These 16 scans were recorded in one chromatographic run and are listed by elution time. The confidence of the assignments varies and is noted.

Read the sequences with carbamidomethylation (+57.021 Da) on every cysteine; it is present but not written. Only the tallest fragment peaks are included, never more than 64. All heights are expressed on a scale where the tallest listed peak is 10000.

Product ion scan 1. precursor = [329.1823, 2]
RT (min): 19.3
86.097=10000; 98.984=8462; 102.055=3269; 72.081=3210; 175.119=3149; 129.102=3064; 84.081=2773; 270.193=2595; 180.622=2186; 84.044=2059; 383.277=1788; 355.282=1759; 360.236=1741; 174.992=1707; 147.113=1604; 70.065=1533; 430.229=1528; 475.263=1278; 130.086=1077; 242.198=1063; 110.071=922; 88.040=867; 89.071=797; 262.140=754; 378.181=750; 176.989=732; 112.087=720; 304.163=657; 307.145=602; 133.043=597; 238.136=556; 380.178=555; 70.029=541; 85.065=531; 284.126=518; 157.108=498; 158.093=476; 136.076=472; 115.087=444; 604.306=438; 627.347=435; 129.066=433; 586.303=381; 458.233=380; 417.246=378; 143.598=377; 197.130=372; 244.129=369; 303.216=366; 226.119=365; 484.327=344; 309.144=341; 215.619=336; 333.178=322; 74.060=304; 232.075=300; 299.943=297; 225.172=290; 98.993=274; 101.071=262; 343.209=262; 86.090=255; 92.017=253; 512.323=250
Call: AGVPADK
Assignment confidence: 0.90
Explained intensity: 24%
Bond coverage: 5 of 6
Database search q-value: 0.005
Measured neutral mass: 656.350 Da
Assignments: 147.11 = y1 | 262.14 = y2 | 333.18 = y3 | 430.23 = y4 | 215.62 = y4^2 | 129.07 = b2 | 129.10 = y1-18 | 130.09 = y1-17 | 244.13 = y2-18 | 101.07 = a2 | 70.07 = Imm-P | 72.08 = Imm-V | 84.08 = Imm-K-17 | 88.04 = Imm-D

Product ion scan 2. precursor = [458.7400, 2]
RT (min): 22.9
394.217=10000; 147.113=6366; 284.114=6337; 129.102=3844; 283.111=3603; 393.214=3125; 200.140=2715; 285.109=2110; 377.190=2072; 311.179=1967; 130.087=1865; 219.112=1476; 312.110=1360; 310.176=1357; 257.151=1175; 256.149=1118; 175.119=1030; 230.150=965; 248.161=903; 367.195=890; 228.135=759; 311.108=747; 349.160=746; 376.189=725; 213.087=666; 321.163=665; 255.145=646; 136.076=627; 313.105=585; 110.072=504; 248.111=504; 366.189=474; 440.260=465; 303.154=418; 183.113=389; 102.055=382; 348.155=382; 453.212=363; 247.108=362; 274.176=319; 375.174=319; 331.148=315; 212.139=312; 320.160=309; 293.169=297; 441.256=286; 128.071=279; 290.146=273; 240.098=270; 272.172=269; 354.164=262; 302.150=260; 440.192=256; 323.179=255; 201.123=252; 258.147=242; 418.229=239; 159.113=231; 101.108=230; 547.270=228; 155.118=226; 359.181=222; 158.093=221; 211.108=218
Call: QQIEAAEK
Assignment confidence: 0.90
Explained intensity: 19%
Bond coverage: 3 of 7
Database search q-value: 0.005
Measured neutral mass: 915.465 Da
Assignments: 147.11 = y1 | 418.23 = y4 | 547.27 = y5 | 129.10 = y1-18 | 130.09 = y1-17 | 258.15 = y2-18 | 240.10 = b2-17 | 101.11 = Imm-K | 102.06 = Imm-E

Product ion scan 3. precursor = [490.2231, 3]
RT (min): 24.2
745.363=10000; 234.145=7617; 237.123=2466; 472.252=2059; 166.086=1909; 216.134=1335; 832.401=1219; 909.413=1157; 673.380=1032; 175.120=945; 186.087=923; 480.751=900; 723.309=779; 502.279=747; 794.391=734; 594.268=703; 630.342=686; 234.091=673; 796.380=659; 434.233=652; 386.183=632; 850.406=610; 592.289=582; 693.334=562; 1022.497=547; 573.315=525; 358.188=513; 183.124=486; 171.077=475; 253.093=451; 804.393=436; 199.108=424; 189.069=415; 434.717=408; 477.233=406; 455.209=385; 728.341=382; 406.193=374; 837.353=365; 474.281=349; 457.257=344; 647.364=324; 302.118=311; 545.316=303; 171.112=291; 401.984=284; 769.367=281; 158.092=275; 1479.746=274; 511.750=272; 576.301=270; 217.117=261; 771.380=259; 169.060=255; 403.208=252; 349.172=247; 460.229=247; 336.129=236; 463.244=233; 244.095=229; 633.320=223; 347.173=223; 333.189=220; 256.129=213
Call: CTGQIDTTECKR
Assignment confidence: 0.90
Explained intensity: 12%
Bond coverage: 7 of 11
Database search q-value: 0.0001
Measured neutral mass: 1467.647 Da
Assignments: 175.12 = y1 | 463.24 = y3 | 592.29 = y4 | 693.33 = y5 | 347.17 = y5^2 | 794.39 = y6 | 909.41 = y7 | 455.21 = y7^2 | 1022.50 = y8 | 511.75 = y8^2 | 158.09 = y1-17 | 234.09 = a2

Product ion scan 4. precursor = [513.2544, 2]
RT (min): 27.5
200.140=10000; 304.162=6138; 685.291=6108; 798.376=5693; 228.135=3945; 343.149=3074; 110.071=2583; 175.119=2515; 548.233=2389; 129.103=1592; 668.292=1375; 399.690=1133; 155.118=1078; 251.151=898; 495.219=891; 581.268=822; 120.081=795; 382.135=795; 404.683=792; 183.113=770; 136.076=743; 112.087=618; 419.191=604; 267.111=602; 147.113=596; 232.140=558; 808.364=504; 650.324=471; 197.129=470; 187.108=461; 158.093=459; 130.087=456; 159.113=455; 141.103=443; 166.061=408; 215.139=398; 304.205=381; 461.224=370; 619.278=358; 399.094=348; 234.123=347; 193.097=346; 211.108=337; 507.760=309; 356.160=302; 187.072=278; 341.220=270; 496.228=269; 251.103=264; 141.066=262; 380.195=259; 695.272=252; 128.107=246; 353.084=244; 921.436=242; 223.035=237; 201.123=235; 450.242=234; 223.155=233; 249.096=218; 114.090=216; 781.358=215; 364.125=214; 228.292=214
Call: NIIHEDER
Assignment confidence: 0.99
Explained intensity: 72%
Bond coverage: 6 of 7
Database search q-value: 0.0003
Measured neutral mass: 1024.494 Da
Assignments: 175.12 = y1 | 304.16 = y2 | 419.19 = y3 | 548.23 = y4 | 685.29 = y5 | 343.15 = y5^2 | 798.38 = y6 | 399.69 = y6^2 | 228.14 = b2 | 341.22 = b3 | 158.09 = y1-17 | 211.11 = b2-17 | 200.14 = a2 | 223.16 = internal-IH-28 | 249.10 = internal-HE-18 | 251.15 = internal-IH | 267.11 = internal-HE | 364.13 = internal-HED-18 | 380.20 = internal-IHE | 382.14 = internal-HED | 495.22 = internal-IHED | 110.07 = Imm-H | 112.09 = Imm-R-17

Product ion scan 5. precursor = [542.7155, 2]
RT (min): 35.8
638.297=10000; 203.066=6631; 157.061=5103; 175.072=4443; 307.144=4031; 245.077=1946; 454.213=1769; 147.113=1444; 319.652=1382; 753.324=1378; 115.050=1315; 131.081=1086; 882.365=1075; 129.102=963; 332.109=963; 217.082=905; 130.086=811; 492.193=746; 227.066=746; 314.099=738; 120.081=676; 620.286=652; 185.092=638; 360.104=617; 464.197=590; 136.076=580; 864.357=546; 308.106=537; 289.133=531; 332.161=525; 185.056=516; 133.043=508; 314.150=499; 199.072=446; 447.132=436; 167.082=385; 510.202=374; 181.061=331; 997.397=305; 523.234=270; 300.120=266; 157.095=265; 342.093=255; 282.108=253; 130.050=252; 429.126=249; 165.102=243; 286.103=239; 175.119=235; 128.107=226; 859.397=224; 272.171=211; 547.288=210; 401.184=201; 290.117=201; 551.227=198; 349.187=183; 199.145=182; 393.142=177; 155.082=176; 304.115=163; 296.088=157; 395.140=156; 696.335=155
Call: SDEDPSFCK
Assignment confidence: 0.99
Explained intensity: 79%
Bond coverage: 7 of 8
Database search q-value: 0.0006
Measured neutral mass: 1083.416 Da
Assignments: 147.11 = y1 | 307.14 = y2 | 454.21 = y3 | 638.30 = y5 | 319.65 = y5^2 | 753.32 = y6 | 882.37 = y7 | 997.40 = y8 | 203.07 = b2 | 332.11 = b3 | 447.13 = b4 | 129.10 = y1-18 | 130.09 = y1-17 | 289.13 = y2-18 | 290.12 = y2-17 | 523.23 = y4-18 | 620.29 = y5-18 | 864.36 = y7-18 | 185.06 = b2-18 | 314.10 = b3-18 | 429.13 = b4-18 | 175.07 = a2 | 304.12 = a3 | 157.10 = internal-PS-28 | 167.08 = internal-PS-18 | 185.09 = internal-PS | 217.08 = internal-DE-28 | 227.07 = internal-DE-18 | 245.08 = internal-DE | 282.11 = internal-DPS-18 | 300.12 = internal-DPS | 308.11 = internal-FC | 314.15 = internal-PSF-18 | 332.16 = internal-PSF | 342.09 = internal-DED-18 | 360.10 = internal-DED | 395.14 = internal-SFC | 492.19 = internal-PSFC | 120.08 = Imm-F | 133.04 = Imm-C(cam)

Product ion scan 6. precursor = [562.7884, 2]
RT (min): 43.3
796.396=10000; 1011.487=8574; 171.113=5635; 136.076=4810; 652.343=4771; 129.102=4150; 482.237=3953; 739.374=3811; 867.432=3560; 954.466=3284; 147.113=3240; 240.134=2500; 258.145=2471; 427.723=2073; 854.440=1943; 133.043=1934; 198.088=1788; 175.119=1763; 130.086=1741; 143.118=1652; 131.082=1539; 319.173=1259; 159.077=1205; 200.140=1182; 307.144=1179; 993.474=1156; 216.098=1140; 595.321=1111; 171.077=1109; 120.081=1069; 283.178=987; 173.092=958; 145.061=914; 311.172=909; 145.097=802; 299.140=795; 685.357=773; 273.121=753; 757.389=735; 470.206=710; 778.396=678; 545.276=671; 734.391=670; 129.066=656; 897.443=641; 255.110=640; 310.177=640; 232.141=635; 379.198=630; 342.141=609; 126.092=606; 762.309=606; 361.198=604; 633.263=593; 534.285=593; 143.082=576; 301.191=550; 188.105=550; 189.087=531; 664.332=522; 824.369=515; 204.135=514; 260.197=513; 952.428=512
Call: IGSAGSGIYSGR
Assignment confidence: 0.99
Explained intensity: 65%
Bond coverage: 11 of 11
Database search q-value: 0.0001
Measured neutral mass: 1123.562 Da
Assignments: 175.12 = y1 | 232.14 = y2 | 319.17 = y3 | 482.24 = y4 | 595.32 = y5 | 652.34 = y6 | 739.37 = y7 | 796.40 = y8 | 867.43 = y9 | 954.47 = y10 | 1011.49 = y11 | 171.11 = b2 | 258.15 = b3 | 993.47 = y11-18 | 240.13 = b3-18 | 311.17 = b4-18 | 143.12 = a2 | 129.07 = internal-AG | 131.08 = internal-SA-28 | 145.06 = internal-GS | 159.08 = internal-SA | 198.09 = internal-GSA-18 | 216.10 = internal-GSA | 273.12 = internal-GSAG | 136.08 = Imm-Y

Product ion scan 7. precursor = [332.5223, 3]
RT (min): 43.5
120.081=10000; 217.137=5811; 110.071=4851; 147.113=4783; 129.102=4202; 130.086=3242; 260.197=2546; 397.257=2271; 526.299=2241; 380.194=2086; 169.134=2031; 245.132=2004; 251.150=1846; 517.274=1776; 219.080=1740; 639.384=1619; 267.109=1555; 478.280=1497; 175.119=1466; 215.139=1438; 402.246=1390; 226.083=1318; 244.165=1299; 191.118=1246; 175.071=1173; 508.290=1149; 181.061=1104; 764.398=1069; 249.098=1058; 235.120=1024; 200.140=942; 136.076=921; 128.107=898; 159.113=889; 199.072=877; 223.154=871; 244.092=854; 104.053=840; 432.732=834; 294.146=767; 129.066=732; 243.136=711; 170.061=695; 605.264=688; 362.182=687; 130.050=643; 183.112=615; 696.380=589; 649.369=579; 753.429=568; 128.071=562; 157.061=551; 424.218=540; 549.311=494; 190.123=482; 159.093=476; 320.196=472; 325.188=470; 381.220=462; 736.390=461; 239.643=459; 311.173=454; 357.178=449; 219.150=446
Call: IENLEHLK
Assignment confidence: 0.99
Explained intensity: 37%
Bond coverage: 6 of 7
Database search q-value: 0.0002
Measured neutral mass: 994.545 Da
Assignments: 147.11 = y1 | 260.20 = y2 | 397.26 = y3 | 526.30 = y4 | 639.38 = y5 | 320.20 = y5^2 | 753.43 = y6 | 243.14 = b2 | 357.18 = b3 | 129.10 = y1-18 | 130.09 = y1-17 | 508.29 = y4-18 | 432.73 = y7-18^2 | 215.14 = a2 | 362.18 = internal-LEH-18 | 380.19 = internal-LEH | 110.07 = Imm-H

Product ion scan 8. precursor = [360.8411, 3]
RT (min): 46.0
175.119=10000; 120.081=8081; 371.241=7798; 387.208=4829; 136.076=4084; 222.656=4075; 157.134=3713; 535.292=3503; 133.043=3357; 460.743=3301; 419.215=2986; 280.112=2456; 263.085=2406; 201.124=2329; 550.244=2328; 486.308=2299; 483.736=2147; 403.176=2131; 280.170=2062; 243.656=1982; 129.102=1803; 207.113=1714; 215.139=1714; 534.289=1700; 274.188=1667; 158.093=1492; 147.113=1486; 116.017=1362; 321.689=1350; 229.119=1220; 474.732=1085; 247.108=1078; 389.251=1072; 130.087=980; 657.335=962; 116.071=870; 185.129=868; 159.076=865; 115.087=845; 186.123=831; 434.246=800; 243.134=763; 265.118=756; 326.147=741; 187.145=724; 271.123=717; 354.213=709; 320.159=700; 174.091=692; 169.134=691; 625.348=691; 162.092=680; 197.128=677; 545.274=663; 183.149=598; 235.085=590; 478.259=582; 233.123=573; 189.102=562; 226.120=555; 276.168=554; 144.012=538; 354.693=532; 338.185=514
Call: CFMRDPVR
Assignment confidence: 0.99
Explained intensity: 44%
Bond coverage: 6 of 7
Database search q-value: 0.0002
Measured neutral mass: 1079.501 Da
Assignments: 175.12 = y1 | 274.19 = y2 | 371.24 = y3 | 186.12 = y3^2 | 321.69 = y5^2 | 387.21 = y6^2 | 460.74 = y7^2 | 158.09 = y1-17 | 354.21 = y3-17 | 625.35 = y5-17 | 133.04 = a1 | 280.11 = a2 | 403.18 = internal-MRD | 550.24 = internal-FMRD | 120.08 = Imm-F

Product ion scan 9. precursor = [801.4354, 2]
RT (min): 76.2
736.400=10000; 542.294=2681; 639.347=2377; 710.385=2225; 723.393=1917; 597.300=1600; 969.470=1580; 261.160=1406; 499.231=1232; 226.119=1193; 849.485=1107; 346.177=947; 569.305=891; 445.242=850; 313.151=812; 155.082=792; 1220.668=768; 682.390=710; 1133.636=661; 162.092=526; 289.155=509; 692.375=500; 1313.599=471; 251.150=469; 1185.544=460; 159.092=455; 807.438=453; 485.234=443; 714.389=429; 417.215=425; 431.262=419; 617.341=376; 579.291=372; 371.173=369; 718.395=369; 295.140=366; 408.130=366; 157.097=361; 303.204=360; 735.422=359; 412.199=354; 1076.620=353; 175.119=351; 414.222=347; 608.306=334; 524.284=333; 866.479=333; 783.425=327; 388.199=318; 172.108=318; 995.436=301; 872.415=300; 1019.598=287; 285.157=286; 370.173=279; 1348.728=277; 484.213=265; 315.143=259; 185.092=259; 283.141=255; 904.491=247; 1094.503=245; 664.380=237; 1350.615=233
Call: GVPGASGGGLLPPPPGGSK
Assignment confidence: 0.99
Explained intensity: 53%
Bond coverage: 11 of 18
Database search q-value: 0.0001
Measured neutral mass: 1600.856 Da
Assignments: 445.24 = y5 | 542.29 = y6 | 639.35 = y7 | 736.40 = y8 | 849.49 = y9 | 1019.60 = y11 | 1076.62 = y12 | 1133.64 = y13 | 1220.67 = y14 | 1348.73 = y16 | 723.39 = y17^2 | 157.10 = b2 | 866.48 = b11 | 524.28 = y6-18 | 718.40 = y8-18 | 714.39 = y17-18^2 | 155.08 = internal-PG | 226.12 = internal-PGA | 285.16 = internal-GGGL | 313.15 = internal-PGAS | 370.17 = internal-PGASG

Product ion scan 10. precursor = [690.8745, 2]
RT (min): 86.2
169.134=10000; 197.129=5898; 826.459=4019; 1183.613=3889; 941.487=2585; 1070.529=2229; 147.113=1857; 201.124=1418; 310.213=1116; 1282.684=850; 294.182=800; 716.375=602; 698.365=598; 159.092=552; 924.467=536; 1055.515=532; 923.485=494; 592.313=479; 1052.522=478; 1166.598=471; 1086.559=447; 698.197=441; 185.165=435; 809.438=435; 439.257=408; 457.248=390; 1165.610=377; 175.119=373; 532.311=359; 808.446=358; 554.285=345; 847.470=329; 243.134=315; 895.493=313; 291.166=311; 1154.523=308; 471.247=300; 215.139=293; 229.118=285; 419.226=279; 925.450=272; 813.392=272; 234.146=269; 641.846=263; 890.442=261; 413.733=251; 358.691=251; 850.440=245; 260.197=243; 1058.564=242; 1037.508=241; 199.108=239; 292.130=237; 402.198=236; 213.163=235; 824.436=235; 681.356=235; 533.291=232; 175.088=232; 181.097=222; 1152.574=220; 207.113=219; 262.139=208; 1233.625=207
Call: HEDLIEIVAVDK
Assignment confidence: 0.55
Measured neutral mass: 1379.734 Da
Assignments: 147.11 = y1 | 262.14 = y2 | 850.44 = b7

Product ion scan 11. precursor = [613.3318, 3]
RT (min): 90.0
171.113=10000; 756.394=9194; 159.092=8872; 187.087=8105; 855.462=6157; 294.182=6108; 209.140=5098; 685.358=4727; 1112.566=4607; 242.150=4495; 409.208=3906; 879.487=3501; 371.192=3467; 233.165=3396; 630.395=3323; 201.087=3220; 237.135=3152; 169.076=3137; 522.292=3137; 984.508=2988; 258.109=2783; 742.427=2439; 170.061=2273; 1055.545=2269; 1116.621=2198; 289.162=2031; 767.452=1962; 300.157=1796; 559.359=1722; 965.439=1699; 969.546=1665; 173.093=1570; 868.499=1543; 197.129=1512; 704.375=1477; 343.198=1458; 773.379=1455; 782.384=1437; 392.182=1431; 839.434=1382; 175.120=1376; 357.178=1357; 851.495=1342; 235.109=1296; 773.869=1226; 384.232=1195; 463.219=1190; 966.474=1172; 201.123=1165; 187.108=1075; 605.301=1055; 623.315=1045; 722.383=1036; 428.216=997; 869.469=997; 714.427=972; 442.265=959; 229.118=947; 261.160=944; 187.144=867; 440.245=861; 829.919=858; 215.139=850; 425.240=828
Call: HVDVATVFTTHATLLGR
Assignment confidence: 0.90
Explained intensity: 18%
Bond coverage: 9 of 16
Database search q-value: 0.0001
Measured neutral mass: 1836.974 Da
Assignments: 175.12 = y1 | 559.36 = y5 | 630.40 = y6 | 767.45 = y7 | 384.23 = y7^2 | 868.50 = y8 | 969.55 = y9 | 1116.62 = y10 | 237.14 = b2 | 623.32 = b6 | 722.38 = b7 | 869.47 = b8 | 605.30 = b6-18 | 704.38 = b7-18 | 209.14 = a2

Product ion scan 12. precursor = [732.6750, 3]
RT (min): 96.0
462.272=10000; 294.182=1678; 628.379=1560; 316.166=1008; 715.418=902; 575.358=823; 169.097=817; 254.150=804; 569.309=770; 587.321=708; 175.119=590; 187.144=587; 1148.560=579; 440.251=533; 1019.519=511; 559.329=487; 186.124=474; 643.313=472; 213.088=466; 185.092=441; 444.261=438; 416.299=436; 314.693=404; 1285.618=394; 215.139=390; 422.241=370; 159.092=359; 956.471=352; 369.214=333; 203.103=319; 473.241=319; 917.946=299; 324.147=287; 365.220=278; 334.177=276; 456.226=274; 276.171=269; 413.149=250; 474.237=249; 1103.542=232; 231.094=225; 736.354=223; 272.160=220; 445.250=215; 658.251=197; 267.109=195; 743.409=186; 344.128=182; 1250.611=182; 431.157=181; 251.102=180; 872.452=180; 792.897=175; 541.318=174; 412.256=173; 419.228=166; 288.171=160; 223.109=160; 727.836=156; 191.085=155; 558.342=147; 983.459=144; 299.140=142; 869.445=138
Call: ETMSYLWHEFEDPDLKR
Assignment confidence: 0.99
Explained intensity: 22%
Bond coverage: 12 of 16
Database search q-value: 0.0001
Measured neutral mass: 2195.003 Da
Assignments: 175.12 = y1 | 416.30 = y3 | 628.38 = y5 | 314.69 = y5^2 | 743.41 = y6 | 872.45 = y7 | 1019.52 = y8 | 1148.56 = y9 | 1285.62 = y10 | 643.31 = y10^2 | 736.35 = y11^2 | 792.90 = y12^2 | 917.95 = y14^2 | 983.46 = y15^2 | 727.84 = y11-17^2 | 213.09 = b2-18 | 344.13 = b3-18 | 431.16 = b4-18 | 203.10 = a2 | 159.09 = Imm-W

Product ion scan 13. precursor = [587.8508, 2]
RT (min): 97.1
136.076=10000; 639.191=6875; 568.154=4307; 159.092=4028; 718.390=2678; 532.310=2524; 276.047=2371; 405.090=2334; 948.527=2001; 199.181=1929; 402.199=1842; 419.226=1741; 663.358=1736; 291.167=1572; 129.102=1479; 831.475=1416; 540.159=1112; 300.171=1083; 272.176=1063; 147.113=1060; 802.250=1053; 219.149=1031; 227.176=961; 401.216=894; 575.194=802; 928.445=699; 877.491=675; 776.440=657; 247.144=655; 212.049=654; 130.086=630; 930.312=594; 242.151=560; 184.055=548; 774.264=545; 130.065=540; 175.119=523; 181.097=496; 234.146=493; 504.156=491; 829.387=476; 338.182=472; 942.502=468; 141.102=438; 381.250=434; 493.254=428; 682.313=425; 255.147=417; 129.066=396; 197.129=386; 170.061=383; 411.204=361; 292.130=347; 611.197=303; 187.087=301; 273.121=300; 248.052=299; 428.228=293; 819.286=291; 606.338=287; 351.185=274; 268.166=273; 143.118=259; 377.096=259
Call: IIATLGIGGFGR
Assignment confidence: 0.90
Explained intensity: 13%
Bond coverage: 7 of 11
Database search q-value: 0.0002
Measured neutral mass: 1173.687 Da
Assignments: 175.12 = y1 | 493.25 = y5 | 606.34 = y6 | 663.36 = y7 | 776.44 = y8 | 877.49 = y9 | 948.53 = y10 | 227.18 = b2 | 381.25 = b4-18 | 199.18 = a2

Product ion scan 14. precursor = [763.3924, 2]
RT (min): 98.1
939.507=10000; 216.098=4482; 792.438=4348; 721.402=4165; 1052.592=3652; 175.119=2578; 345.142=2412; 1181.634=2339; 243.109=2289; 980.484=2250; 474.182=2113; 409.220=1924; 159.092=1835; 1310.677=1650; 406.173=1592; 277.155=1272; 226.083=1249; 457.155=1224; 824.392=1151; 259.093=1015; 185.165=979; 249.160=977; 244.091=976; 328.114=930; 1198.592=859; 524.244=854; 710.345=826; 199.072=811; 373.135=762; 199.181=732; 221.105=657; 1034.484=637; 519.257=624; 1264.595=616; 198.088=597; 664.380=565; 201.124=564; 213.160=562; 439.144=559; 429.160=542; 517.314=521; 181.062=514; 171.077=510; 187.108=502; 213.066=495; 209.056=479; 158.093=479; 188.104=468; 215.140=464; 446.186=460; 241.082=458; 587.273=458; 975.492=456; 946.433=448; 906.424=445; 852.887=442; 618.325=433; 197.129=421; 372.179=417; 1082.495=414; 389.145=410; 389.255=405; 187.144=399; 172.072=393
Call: TNEEIFAGFQTLR
Assignment confidence: 0.90
Explained intensity: 61%
Bond coverage: 10 of 12
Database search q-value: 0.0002
Measured neutral mass: 1524.770 Da
Assignments: 175.12 = y1 | 389.26 = y3 | 517.31 = y4 | 664.38 = y5 | 721.40 = y6 | 792.44 = y7 | 939.51 = y8 | 1052.59 = y9 | 1181.63 = y10 | 1310.68 = y11 | 216.10 = b2 | 345.14 = b3 | 474.18 = b4 | 587.27 = b5 | 158.09 = y1-17 | 198.09 = b2-18 | 199.07 = b2-17 | 328.11 = b3-17 | 457.16 = b4-17 | 188.10 = a2 | 446.19 = a4 | 187.14 = internal-TL-28 | 197.13 = internal-TL-18 | 215.14 = internal-TL | 241.08 = internal-EE-18 | 259.09 = internal-EE | 372.18 = internal-EEI | 373.14 = internal-NEE

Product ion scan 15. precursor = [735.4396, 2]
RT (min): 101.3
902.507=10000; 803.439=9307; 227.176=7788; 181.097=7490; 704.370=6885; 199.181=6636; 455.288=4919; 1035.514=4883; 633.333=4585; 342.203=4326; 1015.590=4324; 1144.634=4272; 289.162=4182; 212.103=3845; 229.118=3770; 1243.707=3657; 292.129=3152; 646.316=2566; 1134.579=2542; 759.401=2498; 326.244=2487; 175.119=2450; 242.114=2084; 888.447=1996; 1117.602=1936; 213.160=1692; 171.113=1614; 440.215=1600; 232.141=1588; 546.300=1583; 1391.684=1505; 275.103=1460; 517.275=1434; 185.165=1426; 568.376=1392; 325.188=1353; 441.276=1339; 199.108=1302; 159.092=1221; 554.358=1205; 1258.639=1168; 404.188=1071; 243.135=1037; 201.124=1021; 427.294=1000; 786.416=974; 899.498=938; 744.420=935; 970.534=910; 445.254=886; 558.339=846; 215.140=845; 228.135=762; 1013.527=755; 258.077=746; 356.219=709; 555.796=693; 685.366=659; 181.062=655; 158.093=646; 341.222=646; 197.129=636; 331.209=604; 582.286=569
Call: LIVEIVVASSQVGR
Assignment confidence: 0.99
Explained intensity: 59%
Bond coverage: 11 of 13
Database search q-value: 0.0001
Measured neutral mass: 1468.865 Da
Assignments: 175.12 = y1 | 232.14 = y2 | 331.21 = y3 | 546.30 = y5 | 633.33 = y6 | 704.37 = y7 | 803.44 = y8 | 902.51 = y9 | 1015.59 = y10 | 1144.63 = y11 | 1243.71 = y12 | 227.18 = b2 | 326.24 = b3 | 455.29 = b4 | 568.38 = b5 | 158.09 = y1-17 | 786.42 = y8-17 | 199.18 = a2 | 427.29 = a4 | 171.11 = internal-VA | 185.17 = internal-IV-28 | 201.12 = internal-VE-28 | 213.16 = internal-IV | 215.14 = internal-EI-28 | 228.14 = internal-QV | 229.12 = internal-VE | 243.14 = internal-EI | 342.20 = internal-IVE

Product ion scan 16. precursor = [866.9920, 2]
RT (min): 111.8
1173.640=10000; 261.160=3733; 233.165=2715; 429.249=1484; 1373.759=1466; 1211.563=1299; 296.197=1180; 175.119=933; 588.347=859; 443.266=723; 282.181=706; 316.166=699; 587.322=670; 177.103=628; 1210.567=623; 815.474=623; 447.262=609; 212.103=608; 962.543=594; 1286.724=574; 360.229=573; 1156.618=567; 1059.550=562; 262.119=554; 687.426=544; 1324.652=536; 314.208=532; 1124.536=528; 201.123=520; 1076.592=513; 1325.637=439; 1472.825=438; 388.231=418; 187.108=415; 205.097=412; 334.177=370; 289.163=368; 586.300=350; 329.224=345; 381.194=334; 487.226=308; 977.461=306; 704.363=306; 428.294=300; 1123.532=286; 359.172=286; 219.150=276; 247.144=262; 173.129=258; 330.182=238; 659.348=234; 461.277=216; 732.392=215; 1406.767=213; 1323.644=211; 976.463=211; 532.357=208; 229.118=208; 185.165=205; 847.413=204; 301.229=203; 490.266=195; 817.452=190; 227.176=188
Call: LFVSLPNFQVTVVNR
Assignment confidence: 0.99
Explained intensity: 68%
Bond coverage: 11 of 14
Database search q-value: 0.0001
Measured neutral mass: 1731.969 Da
Assignments: 175.12 = y1 | 289.16 = y2 | 388.23 = y3 | 588.35 = y5 | 815.47 = y7 | 962.54 = y8 | 1076.59 = y9 | 1173.64 = y10 | 587.32 = y10^2 | 1286.72 = y11 | 1373.76 = y12 | 1472.83 = y13 | 261.16 = b2 | 360.23 = b3 | 447.26 = b4 | 1156.62 = y10-17 | 429.25 = b4-18 | 233.17 = a2 | 173.13 = internal-SL-28 | 187.11 = internal-VS | 201.12 = internal-SL | 212.10 = internal-PN | 219.15 = internal-FV-28 | 247.14 = internal-FV | 316.17 = internal-FVS-18 | 334.18 = internal-FVS | 359.17 = internal-PNF | 586.30 = internal-PNFQV
Likely also present: GFGFLSFEDEISVER, 2+, precursor 866.41. Ions: 205.10 = b2 | 262.12 = b3 | 490.27 = y4 | 732.39 = y6 | 847.41 = y7 | 976.46 = y8 | 1123.53 = y9 | 1210.57 = y10 | 1323.64 = y11

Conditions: The biological source of the sample is Bombyx mori. The sample: material: whole animal; time: egg, freshly laid (white); stage: egg. enzyme=trypsin. The instrument was Orbitrap Exploris 480, and the fragmentation method was HCD.